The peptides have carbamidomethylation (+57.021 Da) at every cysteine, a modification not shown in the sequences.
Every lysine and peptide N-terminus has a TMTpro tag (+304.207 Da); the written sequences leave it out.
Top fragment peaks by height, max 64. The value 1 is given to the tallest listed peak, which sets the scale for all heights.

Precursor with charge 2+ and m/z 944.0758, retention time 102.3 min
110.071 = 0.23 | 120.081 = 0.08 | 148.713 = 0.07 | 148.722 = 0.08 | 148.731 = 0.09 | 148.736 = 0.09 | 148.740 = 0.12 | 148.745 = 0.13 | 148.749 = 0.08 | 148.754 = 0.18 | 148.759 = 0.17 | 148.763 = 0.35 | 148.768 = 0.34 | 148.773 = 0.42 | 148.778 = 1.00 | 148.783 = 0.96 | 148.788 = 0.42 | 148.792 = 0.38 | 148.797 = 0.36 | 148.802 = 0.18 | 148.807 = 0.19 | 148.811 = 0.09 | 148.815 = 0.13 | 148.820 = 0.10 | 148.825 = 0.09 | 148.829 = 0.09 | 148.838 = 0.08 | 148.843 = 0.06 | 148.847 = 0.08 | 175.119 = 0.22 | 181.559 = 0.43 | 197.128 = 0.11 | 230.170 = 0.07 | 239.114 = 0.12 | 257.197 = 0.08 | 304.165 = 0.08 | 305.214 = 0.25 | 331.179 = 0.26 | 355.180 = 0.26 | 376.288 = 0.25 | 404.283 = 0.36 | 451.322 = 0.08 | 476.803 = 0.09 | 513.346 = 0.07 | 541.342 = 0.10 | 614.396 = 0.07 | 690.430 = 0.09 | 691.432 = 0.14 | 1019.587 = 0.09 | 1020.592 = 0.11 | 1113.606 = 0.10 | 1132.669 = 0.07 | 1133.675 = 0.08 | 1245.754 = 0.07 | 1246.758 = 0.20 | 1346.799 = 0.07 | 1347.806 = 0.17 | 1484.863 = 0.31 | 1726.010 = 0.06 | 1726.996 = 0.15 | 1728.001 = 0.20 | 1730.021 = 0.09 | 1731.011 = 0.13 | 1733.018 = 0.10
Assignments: y1 +R 175.119; y6 690.430; y9 +TVE 1019.587; y10 +L 1132.669; y11 +L 1245.754; y12 +T 1346.799; b1 +V 404.283; b2 +H 541.342; a1 376.288; a2 513.346; a3 614.396; H immonium 110.071; F immonium 120.081; whole tag 305.214; y9 13C 1020.592; y10 13C 1133.675
ID: VHTLLTVEVFGVIR, probability 99%
PTMs: only the fixed ones | Elemental formula: C82[13C]7H148N20[15N]2O22 | Theoretical neutral mass: 1886.1314 Da | Error: +3.0 ppm | Explained intensity: 19% | Backbone bonds with an ion: 7 of 13 | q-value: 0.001 | Source protein: Splicing factor 3B subunit 3 (SF3B3, Q15393) | Position in protein: 50-63 | Neutral mass: 1886.137 Da

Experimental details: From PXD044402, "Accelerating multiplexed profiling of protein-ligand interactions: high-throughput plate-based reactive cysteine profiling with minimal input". Species sampled: Homo sapiens. Sample conditions: strain: HEK293T; material: cell lysate; extract: DBIA-labelled cysteine peptides, streptavidin enrichment. Peptides were generated by digestion with trypsin. Spectra were recorded on Orbitrap Eclipse using HCD fragmentation.